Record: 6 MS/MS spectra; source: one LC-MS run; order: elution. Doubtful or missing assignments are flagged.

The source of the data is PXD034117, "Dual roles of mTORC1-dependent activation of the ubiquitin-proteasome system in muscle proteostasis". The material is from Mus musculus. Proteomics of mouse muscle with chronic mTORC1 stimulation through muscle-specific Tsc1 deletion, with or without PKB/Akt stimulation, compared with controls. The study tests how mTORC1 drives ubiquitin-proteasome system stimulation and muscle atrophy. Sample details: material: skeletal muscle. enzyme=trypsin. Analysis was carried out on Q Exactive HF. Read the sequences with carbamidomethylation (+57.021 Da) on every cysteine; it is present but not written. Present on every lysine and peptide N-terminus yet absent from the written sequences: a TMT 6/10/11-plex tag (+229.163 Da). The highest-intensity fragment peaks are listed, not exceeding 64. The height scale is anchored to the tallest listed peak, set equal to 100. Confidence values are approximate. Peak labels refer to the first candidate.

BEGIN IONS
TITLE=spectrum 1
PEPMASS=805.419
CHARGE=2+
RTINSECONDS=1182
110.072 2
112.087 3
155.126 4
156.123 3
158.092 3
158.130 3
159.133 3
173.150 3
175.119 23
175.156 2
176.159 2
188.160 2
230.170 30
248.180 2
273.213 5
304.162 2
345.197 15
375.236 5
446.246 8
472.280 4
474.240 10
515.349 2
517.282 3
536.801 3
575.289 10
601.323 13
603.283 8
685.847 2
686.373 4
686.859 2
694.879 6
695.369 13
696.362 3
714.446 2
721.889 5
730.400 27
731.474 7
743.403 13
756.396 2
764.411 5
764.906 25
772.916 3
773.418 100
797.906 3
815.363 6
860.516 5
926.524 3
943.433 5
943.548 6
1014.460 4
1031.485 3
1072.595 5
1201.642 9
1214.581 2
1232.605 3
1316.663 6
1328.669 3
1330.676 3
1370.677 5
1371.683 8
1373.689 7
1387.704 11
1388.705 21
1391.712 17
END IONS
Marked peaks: 112.087 -> Imm-R-NH3 | 158.092 -> y1-NH3 | 175.119 -> y1 | 230.170 -> tag ion | 345.197 -> b1 | 446.246 -> a2 | 474.240 -> b2 | 515.349 -> y2-NH3 | 575.289 -> a3 | 603.283 -> b3 | 714.446 -> y4-NH3 | 731.474 -> y4 | 773.418 -> precursor-CH4SO(2+) | 815.363 -> b5-CH4SO | 860.516 -> y5 | 943.548 -> y6-CH4SO | 1014.460 -> b7-CH4SO | 1072.595 -> y7-CH4SO | 1201.642 -> y8-CH4SO
Assignment: DEEM(ox)EQAKR
ID confidence: high, 99%
Elemental formula: C60[13C]8H114N16[15N]2O24S
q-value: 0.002
Measured neutral mass: 1608.823 Da

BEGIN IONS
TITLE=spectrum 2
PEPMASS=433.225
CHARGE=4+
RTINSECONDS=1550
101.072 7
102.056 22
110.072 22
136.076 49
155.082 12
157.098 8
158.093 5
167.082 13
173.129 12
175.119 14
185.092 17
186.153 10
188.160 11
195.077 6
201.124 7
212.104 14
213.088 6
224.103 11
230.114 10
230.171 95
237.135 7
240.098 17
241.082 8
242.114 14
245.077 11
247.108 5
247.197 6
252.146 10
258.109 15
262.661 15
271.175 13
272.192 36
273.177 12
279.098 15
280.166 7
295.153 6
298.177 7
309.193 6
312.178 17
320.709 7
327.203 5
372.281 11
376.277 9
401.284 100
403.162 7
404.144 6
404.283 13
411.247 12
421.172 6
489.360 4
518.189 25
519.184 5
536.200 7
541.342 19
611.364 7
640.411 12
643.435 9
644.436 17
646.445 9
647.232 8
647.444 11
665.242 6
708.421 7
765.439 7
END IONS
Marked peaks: 101.072 -> Imm-Q | 102.056 -> Imm-E | 110.072 -> Imm-H | 136.076 -> Imm-Y | 158.093 -> y1-NH3 | 175.119 -> y1 | 230.171 -> tag ion | 295.153 -> y2-NH3 | 312.178 -> y2 | 411.247 -> y3 | 611.364 -> y5 | 708.421 -> y6 | 765.439 -> y7
Assignment: QEYDEAGPSIVHR
ID confidence: high, 99%
Elemental formula: C72[13C]4H117N20[15N]O25
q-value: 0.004
Measured neutral mass: 1728.871 Da

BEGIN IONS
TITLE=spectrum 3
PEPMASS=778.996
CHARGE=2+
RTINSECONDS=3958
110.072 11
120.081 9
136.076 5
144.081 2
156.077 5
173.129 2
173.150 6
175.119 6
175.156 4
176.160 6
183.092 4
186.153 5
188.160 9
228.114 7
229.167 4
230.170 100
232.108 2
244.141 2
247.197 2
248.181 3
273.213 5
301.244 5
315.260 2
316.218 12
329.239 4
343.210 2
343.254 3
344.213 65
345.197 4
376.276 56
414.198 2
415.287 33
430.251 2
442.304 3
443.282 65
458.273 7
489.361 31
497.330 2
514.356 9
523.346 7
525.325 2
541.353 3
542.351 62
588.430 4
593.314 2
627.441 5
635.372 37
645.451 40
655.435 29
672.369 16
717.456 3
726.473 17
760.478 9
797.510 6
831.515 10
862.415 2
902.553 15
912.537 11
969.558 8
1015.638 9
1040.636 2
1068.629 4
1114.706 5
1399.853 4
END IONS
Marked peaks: 230.170 -> tag ion | 316.218 -> a1 | 344.213 -> b1 | 376.276 -> y1 | 415.287 -> a2 | 443.282 -> b2 | 489.361 -> y2 | 514.356 -> a3 | 525.325 -> b3-NH3 | 542.351 -> b3 | 588.430 -> y3 | 627.441 -> y4-H2O | 645.451 -> y4 | 655.435 -> b4 | 726.473 -> b5 | 760.478 -> y5 | 797.510 -> b6 | 831.515 -> y6 | 902.553 -> y7 | 912.537 -> b7 | 969.558 -> b8 | 1015.638 -> y8 | 1040.636 -> a9 | 1068.629 -> b9 | 1114.706 -> y9
Assignment: NVVIAADGVLK
ID confidence: high, 99%
Elemental formula: C65[13C]8H127N15[15N]2O19
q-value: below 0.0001
Organism: Mus musculus
Measured neutral mass: 1555.977 Da

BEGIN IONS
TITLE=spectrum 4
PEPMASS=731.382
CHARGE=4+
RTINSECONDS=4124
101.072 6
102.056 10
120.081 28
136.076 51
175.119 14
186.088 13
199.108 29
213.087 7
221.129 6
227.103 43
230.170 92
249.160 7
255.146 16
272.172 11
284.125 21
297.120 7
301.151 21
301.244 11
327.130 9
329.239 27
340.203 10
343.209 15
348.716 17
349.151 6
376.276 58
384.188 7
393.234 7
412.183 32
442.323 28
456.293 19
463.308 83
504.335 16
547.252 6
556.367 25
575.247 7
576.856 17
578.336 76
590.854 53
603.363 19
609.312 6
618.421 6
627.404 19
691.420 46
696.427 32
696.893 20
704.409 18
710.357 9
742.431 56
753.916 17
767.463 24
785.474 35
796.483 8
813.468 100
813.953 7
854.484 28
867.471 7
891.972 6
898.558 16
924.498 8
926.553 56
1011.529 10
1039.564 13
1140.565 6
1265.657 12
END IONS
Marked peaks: 102.056 -> Imm-E | 120.081 -> Imm-F | 136.076 -> Imm-Y | 175.119 -> y1 | 230.170 -> tag ion | 255.146 -> y2-NH3 | 272.172 -> y2 | 327.130 -> internal-PDN | 343.209 -> y3 | 393.234 -> b1 | 456.293 -> y4 | 590.854 -> b6(2+) | 603.363 -> y5 | 609.312 -> b3 | 696.893 -> b8(2+) | 704.409 -> y6 | 710.357 -> b4 | 753.916 -> b9(2+) | 867.471 -> y7 | 891.972 -> b11(2+) | 924.498 -> y8 | 1011.529 -> y9 | 1140.565 -> y10
Assignment: YSETLKPDNFEESGYTFIAPR
ID confidence: high, 99%
Elemental formula: C128[13C]8H202N28[15N]2O41
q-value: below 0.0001
Organism: Mus musculus
Measured neutral mass: 2921.499 Da

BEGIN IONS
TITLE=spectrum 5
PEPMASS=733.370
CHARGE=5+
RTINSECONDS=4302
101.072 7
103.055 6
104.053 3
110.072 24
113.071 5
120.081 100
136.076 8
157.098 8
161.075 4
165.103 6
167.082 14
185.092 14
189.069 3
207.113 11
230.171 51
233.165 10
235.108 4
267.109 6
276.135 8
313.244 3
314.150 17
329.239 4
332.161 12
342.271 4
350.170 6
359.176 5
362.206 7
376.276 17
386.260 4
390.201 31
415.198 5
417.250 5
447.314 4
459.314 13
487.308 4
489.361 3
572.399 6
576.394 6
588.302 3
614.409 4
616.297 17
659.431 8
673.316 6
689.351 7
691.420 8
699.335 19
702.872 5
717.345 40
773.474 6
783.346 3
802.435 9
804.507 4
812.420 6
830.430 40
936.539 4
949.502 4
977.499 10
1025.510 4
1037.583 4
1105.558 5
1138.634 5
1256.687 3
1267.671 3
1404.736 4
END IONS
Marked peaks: 101.072 -> Imm-Q | 104.053 -> Imm-M | 110.072 -> Imm-H | 120.081 -> Imm-F | 136.076 -> Imm-Y | 157.098 -> internal-PS-CO | 161.075 -> internal-GM-CO | 167.082 -> internal-PS-H2O | 185.092 -> internal-PS | 189.069 -> internal-GM | 207.113 -> internal-SF-CO | 230.171 -> tag ion | 235.108 -> internal-SF | 267.109 -> internal-HE | 276.135 -> internal-FQ | 314.150 -> internal-PSF-H2O | 332.161 -> internal-PSF | 362.206 -> a1 | 376.276 -> y1 | 390.201 -> b1 | 459.314 -> y2-CH4SO | 572.399 -> y3-CH4SO | 588.302 -> a3 | 616.297 -> b3 | 659.431 -> y4-CH4SO | 689.351 -> a4 | 699.335 -> b4-H2O | 717.345 -> b4 | 773.474 -> y5-CH4SO | 802.435 -> a5 | 812.420 -> b5-H2O | 830.430 -> b5 | 936.539 -> y6-CH4SO | 949.502 -> a6 | 977.499 -> b6 | 1037.583 -> y7-CH4SO | 1105.558 -> b7 | 1138.634 -> y8-CH4SO | 1267.671 -> y9-CH4SO | 1404.736 -> y10-CH4SO
Assignment: CPETLFQPSFIGMESAGIHETTYNSIM(ox)K
ID confidence: low, 60%
Could also be: CPETLFQPSFIGM(ox)ESAGIHETTYNSIMK (very low, 30%)
Localization is not certain.
Measured neutral mass: 3661.814 Da

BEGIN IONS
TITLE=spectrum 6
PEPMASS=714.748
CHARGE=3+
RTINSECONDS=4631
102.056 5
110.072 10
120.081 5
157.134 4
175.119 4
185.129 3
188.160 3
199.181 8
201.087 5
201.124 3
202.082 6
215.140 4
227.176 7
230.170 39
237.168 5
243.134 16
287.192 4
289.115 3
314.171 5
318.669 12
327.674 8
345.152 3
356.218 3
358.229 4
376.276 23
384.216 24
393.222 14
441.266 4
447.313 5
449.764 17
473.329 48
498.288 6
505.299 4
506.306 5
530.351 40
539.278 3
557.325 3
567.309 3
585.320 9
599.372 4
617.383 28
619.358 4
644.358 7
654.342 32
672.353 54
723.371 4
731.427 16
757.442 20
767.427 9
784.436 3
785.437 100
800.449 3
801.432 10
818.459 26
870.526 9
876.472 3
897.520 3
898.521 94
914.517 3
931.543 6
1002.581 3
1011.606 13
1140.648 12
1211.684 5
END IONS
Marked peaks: 102.056 -> Imm-E | 157.134 -> internal-AL-CO | 185.129 -> internal-AL | 199.181 -> internal-LL-CO | 201.087 -> internal-EA | 201.124 -> internal-SL | 202.082 -> internal-SN | 215.140 -> internal-IE-CO | 227.176 -> internal-LL | 230.170 -> tag ion | 237.168 -> y2(2+) | 243.134 -> internal-IE | 287.192 -> b1 | 289.115 -> internal-SNS | 314.171 -> internal-IEA | 356.218 -> internal-LIE | 376.276 -> y1 | 441.266 -> b3 | 473.329 -> y2 | 498.288 -> b4 | 530.351 -> y3 | 557.325 -> a5 | 567.309 -> b5-H2O | 585.320 -> b5 | 599.372 -> y4-H2O | 617.383 -> y4 | 644.358 -> a6 | 654.342 -> b6-H2O | 672.353 -> b6 | 731.427 -> y5 | 757.442 -> a7 | 767.427 -> b7-H2O | 785.437 -> b7 | 800.449 -> y6-H2O | 801.432 -> y6-NH3 | 818.459 -> y6 | 870.526 -> a8 | 898.521 -> b8 | 914.517 -> y7-NH3 | 931.543 -> y7 | 1002.581 -> y8 | 1011.606 -> b9 | 1140.648 -> b10 | 1211.684 -> b11
Assignment: GPGGSSLLIEALSNSGPK
ID confidence: high, 99%
Elemental formula: C88[13C]8H162N22[15N]2O30
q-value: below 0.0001
Organism: Mus musculus
Measured neutral mass: 2141.222 Da